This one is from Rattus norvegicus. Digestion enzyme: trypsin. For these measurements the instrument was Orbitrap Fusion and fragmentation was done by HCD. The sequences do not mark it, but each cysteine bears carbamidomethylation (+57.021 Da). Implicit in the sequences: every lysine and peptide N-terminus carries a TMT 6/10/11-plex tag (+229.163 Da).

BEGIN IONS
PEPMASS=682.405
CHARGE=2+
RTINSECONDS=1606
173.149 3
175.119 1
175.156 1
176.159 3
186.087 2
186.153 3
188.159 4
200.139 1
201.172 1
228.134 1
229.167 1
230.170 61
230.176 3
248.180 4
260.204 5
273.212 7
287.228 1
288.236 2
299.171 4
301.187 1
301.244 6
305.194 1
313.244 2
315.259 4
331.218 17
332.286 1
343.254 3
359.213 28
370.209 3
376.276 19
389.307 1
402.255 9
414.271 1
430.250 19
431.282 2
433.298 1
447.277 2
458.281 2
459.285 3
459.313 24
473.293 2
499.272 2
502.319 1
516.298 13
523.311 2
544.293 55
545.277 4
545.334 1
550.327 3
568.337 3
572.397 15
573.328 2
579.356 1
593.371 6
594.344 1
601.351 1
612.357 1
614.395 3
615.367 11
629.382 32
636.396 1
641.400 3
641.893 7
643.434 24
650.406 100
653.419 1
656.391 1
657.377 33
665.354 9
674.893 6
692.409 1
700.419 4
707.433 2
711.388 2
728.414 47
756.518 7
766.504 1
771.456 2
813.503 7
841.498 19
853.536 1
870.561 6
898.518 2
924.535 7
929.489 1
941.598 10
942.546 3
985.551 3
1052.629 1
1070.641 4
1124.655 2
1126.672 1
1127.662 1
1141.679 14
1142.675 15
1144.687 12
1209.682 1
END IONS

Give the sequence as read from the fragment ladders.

Precursor m/z = 682.405, charge = 2+, neutral mass = 1362.795 Da.

Series: y; read from: C-terminus; start: water plus a proton (19.018):
y1 376.276: +357.258 = K(+229.16)
y2 523.311: +147.035 = M(+15.99)
y3 636.396: +113.085 = L/I
y4 707.433: +71.037 = A
Remainder from the last y ion to MH+: 656.37 = residues not identified by this step

Series: b; read from: N-terminus; start: a proton (1.007):
b1 359.213: +358.206 = E with the terminal +229.16
b2 430.250: +71.037 = A
b3 544.293: +114.043 = N
b4 657.377: +113.084 = L/I
b5 728.414: +71.037 = A
b6 841.498: +113.084 = L/I
Difference between MH+ less water and the last b ion: 504.29 = a gap consistent with K(+229.16) + M(+15.99)

Calculated mass 1362.795 Da; matched peptide EANIALM[Oxidation]K. Caveat: nothing in these steps tells L from I.

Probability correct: 0.99
Fragment ions: {"376.276": "y1", "523.311": "y2", "636.396": "y3", "707.433": "y4", "359.213": "b1", "430.250": "b2", "544.293": "b3", "657.377": "b4", "728.414": "b5", "841.498": "b6", "459.313": "y2-CH4SO", "572.397": "y3-CH4SO", "643.434": "y4-CH4SO", "756.518": "y5-CH4SO", "870.561": "y6-CH4SO", "941.598": "y7-CH4SO", "711.388": "b5-NH3", "924.535": "b7-CH4SO", "331.218": "a1", "402.255": "a2", "516.298": "a3", "629.382": "a4", "700.419": "a5", "813.503": "a6", "650.406": "parent-CH4SO++", "299.171": "ANI internal", "370.209": "ANIA internal", "230.170": "whole tag"}